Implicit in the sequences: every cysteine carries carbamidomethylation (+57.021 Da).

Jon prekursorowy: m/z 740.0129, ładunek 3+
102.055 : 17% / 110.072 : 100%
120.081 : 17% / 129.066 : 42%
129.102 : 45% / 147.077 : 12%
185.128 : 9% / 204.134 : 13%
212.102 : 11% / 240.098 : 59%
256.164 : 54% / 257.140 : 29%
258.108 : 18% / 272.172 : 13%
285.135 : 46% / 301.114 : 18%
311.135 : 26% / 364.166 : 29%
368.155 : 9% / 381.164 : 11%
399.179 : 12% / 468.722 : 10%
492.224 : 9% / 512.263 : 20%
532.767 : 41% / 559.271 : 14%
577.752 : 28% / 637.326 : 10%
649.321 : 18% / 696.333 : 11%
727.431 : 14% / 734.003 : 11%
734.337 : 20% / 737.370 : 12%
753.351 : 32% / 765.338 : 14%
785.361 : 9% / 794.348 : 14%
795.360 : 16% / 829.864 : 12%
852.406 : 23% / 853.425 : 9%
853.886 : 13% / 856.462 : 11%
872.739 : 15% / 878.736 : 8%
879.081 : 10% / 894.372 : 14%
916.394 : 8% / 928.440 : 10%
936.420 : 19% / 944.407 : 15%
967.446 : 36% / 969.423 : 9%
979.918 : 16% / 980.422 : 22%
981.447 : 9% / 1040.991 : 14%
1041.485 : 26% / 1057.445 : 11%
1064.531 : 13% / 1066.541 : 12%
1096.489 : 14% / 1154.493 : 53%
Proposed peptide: HFNIHTGEKPYECLQCGK
Confidence: very high
Competing matches: none in contention
Explained intensity: 52% | Backbone bonds with an ion: 13 of 17 | Species: Homo sapiens | Measured neutral mass: 2217.017 Da | Order not fixed by the main ion series: T6-E8, C13-L14, G17-K18
Fragment assignments: 102.055: imm E; 110.072: imm H; 120.081: imm F; 129.102: y1-H2O; 204.134: y2; 257.140: a2; 285.135: b2; 364.166: y3; 381.164: b3-H2O; 399.179: b3; 468.722: b8++; 492.224: y4; 512.263: b4; 532.767: b9++; 577.752: y9++; 649.321: b5; 734.003: prec-H2O+++; 734.337: prec-NH3+++; 765.338: y6; 785.361: y13++; 853.886: y14++; 894.372: y7; 967.446: y16++; 1040.991: y17++; 1041.485: y17++ isotope; 1057.445: y8; 1064.531: b9; 1154.493: y9

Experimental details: The sample analysed here came from Homo sapiens. Digestion was done with trypsin. Fragmented by HCD.